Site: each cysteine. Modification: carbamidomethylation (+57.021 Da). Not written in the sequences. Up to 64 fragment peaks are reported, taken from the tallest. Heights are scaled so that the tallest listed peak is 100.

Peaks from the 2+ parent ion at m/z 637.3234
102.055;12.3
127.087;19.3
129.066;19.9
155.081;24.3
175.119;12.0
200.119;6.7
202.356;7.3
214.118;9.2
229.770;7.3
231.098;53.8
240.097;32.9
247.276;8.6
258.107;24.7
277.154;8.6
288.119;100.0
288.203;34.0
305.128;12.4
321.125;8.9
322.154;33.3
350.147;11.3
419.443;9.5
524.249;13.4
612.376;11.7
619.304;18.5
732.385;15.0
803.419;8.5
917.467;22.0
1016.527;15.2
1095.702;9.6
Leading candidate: EQVNALSEDLR
Chance of being right: 99%
Molecular formula: C52H88N16O21; Monoisotopic mass: 1272.6310 Da; Precursor error: +1.0 ppm; Explained intensity: 37%; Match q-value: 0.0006; Organism: Physcomitrium patens; Order not shown by the fragments: E1-Q2, S7-D9
Fragment matches: y1 at 175.119, y2 at 288.203, y5 at 619.304, y6 at 732.385, y7 at 803.419, y8 at 917.467, y9 at 1016.527, b2 at 258.107, b2-H2O at 240.097, b5-H2O at 524.249, a1 at 102.055

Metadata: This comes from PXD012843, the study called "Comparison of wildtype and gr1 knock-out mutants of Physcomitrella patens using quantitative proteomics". Source organism: Physcomitrium patens. Sample details: material: protonema; treatment: low light; mixed genotypes: wild type background (plastid roGFP2 sensor line) and gr1 knockout. Proteolysis: trypsin. Data were collected with HCD fragmentation on Q Exactive.